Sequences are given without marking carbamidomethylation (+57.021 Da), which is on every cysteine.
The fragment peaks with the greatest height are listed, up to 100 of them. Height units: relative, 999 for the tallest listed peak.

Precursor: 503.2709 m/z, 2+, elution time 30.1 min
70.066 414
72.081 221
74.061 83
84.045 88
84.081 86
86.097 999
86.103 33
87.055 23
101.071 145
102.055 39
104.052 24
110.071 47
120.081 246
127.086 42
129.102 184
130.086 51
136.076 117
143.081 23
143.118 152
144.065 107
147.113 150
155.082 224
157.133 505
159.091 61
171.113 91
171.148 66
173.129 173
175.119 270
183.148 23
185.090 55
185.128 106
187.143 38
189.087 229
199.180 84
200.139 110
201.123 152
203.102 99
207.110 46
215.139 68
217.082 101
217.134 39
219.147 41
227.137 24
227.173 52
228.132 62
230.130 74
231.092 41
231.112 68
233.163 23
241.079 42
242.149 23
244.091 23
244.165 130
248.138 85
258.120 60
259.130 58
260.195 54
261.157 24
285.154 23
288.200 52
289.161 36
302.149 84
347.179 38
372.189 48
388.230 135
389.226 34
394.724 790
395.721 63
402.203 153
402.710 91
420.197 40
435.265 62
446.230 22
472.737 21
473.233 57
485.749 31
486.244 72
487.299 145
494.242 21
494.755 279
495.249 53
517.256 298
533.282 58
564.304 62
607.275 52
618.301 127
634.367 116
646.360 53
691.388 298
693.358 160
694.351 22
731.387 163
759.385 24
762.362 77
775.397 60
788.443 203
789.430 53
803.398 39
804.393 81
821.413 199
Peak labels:
  175.119 y1
  288.200 y2
  435.265 y3
  564.304 y4
  693.358 y5
  347.179 y5²⁺
  821.413 y6
  185.128 b2
  803.398 y6-H2O
  804.393 y6-NH3
  402.203 y6-H2O²⁺
  157.133 a2
  494.755 parent-NH3²⁺
  84.045 immonium E-H2O
  86.097 immonium L/I
  101.071 immonium Q
  102.055 immonium E
  120.081 immonium F
Assignment: AIQEEFIR (high, 99%)
Elemental formula: C45H72N12O14 | Monoisotopic mass: 1004.5291 Da | Precursor mass error: -1.8 ppm | Cleavages seen: 6 of 7 | Taxon: Psylliodes chrysocephalus | Observed mass: 1004.527 Da
Further peaks fit a co-eluting peptide: DTPGFVVNR/2 at m/z 502.76, with b2 217.082, y2 289.161, y3 388.230, y4 487.299, y5 634.367, y6 691.388, y7 788.443

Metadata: This one is from Psylliodes chrysocephalus. Sample conditions: material: whole body, adult females (pool of 4). Digestion: trypsin. Note that the data were acquired on Q Exactive with HCD fragmentation.